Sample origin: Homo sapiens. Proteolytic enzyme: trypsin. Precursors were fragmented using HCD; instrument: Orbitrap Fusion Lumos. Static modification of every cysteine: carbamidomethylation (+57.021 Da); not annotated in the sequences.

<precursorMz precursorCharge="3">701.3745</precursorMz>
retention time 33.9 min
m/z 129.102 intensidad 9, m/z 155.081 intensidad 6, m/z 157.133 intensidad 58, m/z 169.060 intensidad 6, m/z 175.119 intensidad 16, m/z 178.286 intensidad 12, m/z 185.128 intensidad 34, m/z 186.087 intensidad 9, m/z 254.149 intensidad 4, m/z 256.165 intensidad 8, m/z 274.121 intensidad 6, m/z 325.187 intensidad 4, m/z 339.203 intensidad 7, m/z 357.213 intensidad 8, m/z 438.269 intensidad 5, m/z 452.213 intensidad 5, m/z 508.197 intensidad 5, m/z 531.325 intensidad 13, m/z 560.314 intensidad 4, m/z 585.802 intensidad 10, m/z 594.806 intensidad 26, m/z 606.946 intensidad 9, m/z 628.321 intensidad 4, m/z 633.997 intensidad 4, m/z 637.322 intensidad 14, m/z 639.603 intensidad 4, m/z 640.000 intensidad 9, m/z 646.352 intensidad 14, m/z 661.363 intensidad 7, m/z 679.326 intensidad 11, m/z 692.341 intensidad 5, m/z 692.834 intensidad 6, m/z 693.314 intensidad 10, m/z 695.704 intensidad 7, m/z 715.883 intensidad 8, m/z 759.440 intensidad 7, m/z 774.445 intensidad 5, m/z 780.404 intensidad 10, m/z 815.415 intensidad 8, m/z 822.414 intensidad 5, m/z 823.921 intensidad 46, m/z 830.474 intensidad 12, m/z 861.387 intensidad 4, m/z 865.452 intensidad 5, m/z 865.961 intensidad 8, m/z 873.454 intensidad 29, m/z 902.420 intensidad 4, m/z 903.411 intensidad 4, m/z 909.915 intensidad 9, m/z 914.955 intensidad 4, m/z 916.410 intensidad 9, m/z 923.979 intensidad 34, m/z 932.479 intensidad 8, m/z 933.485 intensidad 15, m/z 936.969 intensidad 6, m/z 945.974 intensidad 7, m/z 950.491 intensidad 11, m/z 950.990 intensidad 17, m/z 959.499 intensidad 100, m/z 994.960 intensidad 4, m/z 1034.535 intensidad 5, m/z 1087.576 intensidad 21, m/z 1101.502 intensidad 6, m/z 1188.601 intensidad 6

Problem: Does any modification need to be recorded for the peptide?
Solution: None.

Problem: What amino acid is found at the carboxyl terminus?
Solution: Arginine, symbol R.

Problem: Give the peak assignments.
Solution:
  157.133 a_2
  823.921 y_14^2
  923.979 y_16^2
  185.128 b_2
  873.454 y_15^2
  1087.576 y_9
  950.990 y_17-NH3^2
  175.119 y_1
  646.352 y_5
  531.325 y_4
  830.474 y_7
  950.491 y_17-H2O^2
  780.404 y_13^2
  640.000 y_17^3
  715.883 y_12^2
  815.415 y_14-NH3^2
  256.165 b_3
  357.213 b_4
  339.203 b_4-H2O
  695.704 parent-NH3^3
  759.440 y_6
  438.269 b_5-H2O

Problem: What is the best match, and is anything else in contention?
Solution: AIATVSENTKQEAIDEVKR 0.99